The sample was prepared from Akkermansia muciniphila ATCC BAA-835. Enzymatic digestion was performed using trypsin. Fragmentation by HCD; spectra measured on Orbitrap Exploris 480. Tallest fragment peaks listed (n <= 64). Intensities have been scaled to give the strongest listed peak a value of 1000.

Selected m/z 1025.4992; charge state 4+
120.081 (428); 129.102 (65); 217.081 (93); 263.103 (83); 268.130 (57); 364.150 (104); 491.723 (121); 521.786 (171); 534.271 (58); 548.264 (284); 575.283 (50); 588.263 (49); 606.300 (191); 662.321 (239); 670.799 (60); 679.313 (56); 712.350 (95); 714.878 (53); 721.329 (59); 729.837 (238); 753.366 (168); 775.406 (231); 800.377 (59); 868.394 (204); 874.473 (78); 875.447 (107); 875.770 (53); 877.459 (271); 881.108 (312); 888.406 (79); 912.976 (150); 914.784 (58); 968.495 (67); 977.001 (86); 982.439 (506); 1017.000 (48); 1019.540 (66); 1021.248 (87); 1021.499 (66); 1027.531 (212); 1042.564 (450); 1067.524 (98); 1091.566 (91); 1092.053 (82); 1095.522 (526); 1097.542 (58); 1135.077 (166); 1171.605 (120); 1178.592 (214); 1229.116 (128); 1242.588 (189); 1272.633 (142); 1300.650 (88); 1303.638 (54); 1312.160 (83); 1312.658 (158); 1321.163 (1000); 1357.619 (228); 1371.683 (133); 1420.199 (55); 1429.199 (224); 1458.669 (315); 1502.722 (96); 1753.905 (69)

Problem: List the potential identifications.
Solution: RTNSFFDNLFDTPSTSSQTQAPVEKEEPAVLSQQSGR
Confidence: 99%

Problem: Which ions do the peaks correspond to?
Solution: [(120.08, "imm. F"), (217.08, "int(DT)"), (263.10, "int(FD)"), (364.15, "int(FDT)"), (491.72, "b8^2+"), (521.79, "y10^2+"), (548.26, "b9^2+"), (588.26, "int(PSTSSQ)"), (606.30, "b5"), (662.32, "y6"), (670.80, "b11-17^2+"), (679.31, "b11^2+"), (712.35, "int(PVEKEE)"), (714.88, "y13^2+"), (721.33, "b12-17^2+"), (729.84, "b12^2+"), (753.37, "b6"), (775.41, "y7"), (868.39, "b7"), (874.47, "y8"), (877.46, "y16^2+"), (881.11, "y25^3+"), (912.98, "y17^2+"), (914.78, "y26^3+"), (968.50, "y18-17^2+"), (977.00, "y18^2+"), (982.44, "b8"), (1021.25, "precursor-17^4+"), (1021.50, "precursor-17^4+ iso1"), (1027.53, "y19^2+"), (1042.56, "y10"), (1067.52, "a9"), (1091.57, "y20^2+"), (1095.52, "b9"), (1135.08, "y21^2+"), (1171.61, "y11"), (1178.59, "y22^2+"), (1229.12, "y23^2+"), (1242.59, "b10"), (1272.63, "y24^2+"), (1300.65, "y12"), (1312.16, "y25-18^2+"), (1312.66, "y25-18^2+ iso1"), (1321.16, "y25^2+"), (1357.62, "b11"), (1371.68, "y26^2+"), (1420.20, "y27-18^2+"), (1429.20, "y27^2+"), (1458.67, "b12"), (1502.72, "y28^2+"), (1753.91, "y16")]